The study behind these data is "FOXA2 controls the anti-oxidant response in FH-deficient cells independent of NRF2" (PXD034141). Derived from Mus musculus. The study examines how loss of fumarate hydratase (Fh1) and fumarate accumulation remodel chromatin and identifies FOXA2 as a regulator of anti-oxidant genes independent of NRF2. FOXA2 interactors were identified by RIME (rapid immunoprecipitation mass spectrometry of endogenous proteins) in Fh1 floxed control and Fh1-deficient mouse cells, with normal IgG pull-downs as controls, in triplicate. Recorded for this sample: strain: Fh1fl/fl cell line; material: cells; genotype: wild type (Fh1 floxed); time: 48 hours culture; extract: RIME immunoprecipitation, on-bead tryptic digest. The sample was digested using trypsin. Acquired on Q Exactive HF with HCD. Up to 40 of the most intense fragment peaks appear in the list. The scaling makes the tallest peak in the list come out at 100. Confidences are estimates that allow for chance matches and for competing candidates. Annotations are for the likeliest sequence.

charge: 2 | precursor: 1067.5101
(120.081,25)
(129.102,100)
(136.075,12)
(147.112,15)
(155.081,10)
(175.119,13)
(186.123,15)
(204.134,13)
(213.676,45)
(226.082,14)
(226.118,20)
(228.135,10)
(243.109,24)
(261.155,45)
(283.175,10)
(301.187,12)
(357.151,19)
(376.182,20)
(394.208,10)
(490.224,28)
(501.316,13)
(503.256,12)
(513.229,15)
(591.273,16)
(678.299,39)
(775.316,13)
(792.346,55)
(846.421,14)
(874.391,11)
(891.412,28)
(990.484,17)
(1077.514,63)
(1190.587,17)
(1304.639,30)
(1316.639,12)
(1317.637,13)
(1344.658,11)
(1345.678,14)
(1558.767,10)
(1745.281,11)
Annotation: y1 at 147.11 | y2 at 204.13 | y3 at 261.16 | y4 at 376.18 | y6 at 490.22 | y7 at 591.27 | y8 at 678.30 | y9 at 792.35 | y10 at 891.41 | y11 at 990.48 | y12 at 1077.51 | y13 at 1190.59 | y14 at 1304.64 | y1-H2O at 129.10 | y2-H2O at 186.12 | y9-NH3 at 775.32 | y10-NH3 at 874.39 | b6-CH4SO at 513.23 | internal-GP at 155.08 | internal-NI at 228.14
Likeliest peptide: LSGDGM(+15.99)GPVNISVVNSTGGN(+0.98)GGK
Estimated probability: 0.99
Competing matches: none
PTMs: oxidation on M6 and deamidation on N20; Chemical formula: C86H144N26O35S; Theoretical neutral mass: 2133.0008 Da; Precursor mass error: +2.3 ppm; Explained intensity: 64%; Cleavages seen: 13 of 22; Protein match: Keratin, type II cytoskeletal 7 (Krt7, Q9DCV7); Position in protein: 397-419; Observed mass: 2133.006 Da